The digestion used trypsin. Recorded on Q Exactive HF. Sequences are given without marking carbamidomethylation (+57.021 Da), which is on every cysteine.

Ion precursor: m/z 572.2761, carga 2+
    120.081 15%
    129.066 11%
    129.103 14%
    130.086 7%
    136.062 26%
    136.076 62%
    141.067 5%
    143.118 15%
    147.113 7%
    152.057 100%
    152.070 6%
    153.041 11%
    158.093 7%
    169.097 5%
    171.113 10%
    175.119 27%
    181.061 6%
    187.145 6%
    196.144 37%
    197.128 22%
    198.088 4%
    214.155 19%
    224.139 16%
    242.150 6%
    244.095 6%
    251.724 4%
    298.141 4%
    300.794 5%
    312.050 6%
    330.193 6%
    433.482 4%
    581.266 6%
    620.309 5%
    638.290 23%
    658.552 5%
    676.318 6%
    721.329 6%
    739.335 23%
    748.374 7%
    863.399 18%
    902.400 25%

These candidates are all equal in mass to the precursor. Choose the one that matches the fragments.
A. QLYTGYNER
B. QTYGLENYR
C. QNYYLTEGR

The peptide is QLYTGYNER (A). Matching b and y ions: 6 for A, 2 for B and 1 for C.

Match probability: 99%
Ions assigned:
  175.12 y1 +R
  581.27 y4 +YNE
  638.29 y5 +G
  739.34 y6 +T
  902.40 y7 +Y
  242.15 b2 +QL
  158.09 y1-NH3
  721.33 y6-H2O
  224.14 b2-H2O
  214.16 a2
  136.08 immonium Y